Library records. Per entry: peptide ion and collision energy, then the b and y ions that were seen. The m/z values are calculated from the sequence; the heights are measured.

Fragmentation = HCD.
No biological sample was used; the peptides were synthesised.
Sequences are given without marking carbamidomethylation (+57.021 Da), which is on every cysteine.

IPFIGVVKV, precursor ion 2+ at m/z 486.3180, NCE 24
118.0863	4	y1
211.1441	9	b2
246.1812	6	y2
345.2496	2	y3
358.2125	6	b3
381.2496	2	y7++
427.7786	2	b8++
429.7760	100	y8++
471.2966	3	b4
501.3395	12	y5
614.4236	8	y6
627.3865	3	b6
726.4549	12	b7
761.4920	22	y7
854.5499	3	b8
858.5447	26	y8

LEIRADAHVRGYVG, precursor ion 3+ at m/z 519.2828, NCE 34
175.1077	16	y2
243.1339	11	b2
394.2141	17	y7++
429.7327	22	y8++
453.7432	12	b8++
551.2936	10	y5
581.3280	8	b10++
609.8387	27	b11++
650.3621	39	y6
657.3573	45	y12++
691.3704	100	b12++
698.3832	66	b6
721.8786	46	y13++
740.9046	9	b13++
769.4203	23	b7
858.4581	5	y8

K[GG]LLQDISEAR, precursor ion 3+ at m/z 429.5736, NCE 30
175.1190	11	y1
231.6190	2	y4++
246.1561	32	y2
356.2292	15	b2
356.7030	1	b5++
375.1987	15	y3
462.2307	100	y4
469.3133	18	b3
575.3148	10	y5
597.3719	5	b4
690.3417	13	y6
712.3988	28	b5
818.4003	3	y7